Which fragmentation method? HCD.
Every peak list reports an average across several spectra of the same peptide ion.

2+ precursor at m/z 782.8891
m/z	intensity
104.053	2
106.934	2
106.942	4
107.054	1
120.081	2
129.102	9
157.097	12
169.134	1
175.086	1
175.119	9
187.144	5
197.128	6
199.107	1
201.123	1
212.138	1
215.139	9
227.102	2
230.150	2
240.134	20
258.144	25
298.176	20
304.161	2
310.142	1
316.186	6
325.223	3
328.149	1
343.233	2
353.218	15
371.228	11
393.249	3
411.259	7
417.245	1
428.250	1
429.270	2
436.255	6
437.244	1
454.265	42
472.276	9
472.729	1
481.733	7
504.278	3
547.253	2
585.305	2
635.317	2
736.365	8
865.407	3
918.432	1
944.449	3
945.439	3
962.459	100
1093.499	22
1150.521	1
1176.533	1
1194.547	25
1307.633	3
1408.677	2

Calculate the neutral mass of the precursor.
Taking the proton mass 1.00728 off the m/z and then multiplying by 2 gives 1563.764 Da.

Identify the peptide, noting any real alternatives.
* [+43.0058]-LTLTMPETMSIER, 0.99

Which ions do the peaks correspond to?
Imm-M 104.053; a1 129.102; b1 157.097; y1 175.119; internal-TL-CO 187.144; internal-TL-H2O 197.128; internal-PE-CO 199.107; internal-SI 201.123; internal-TL 215.139; internal-PE 227.102; a2 230.150; b2-H2O 240.134; b2 258.144; internal-TLT-H2O 298.176; y2 304.161; internal-PET-H2O 310.142; internal-TLT 316.186; internal-PET 328.149; a3 343.233; b3-H2O 353.218; b3 371.228; y3 417.245; b4-H2O 454.265; b4 472.276; y8-H2O 2+ 472.729; y8 2+ 481.733; y4 504.278; y9 2+ 547.253; b5-H2O 585.305; y5 635.317; y6 736.365; y7 865.407; y8-H2O 944.449; y8-NH3 945.439; y8 962.459; y9 1093.499; y10-H2O 1176.533; y10 1194.547; y11 1307.633; y12 1408.677

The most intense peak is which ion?
m/z 962.459: y8, the last 8 residues (PETMSIER), charge 1+.

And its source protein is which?
Cysteine synthase A (cysK, P0ABK5), residues 88 to 100.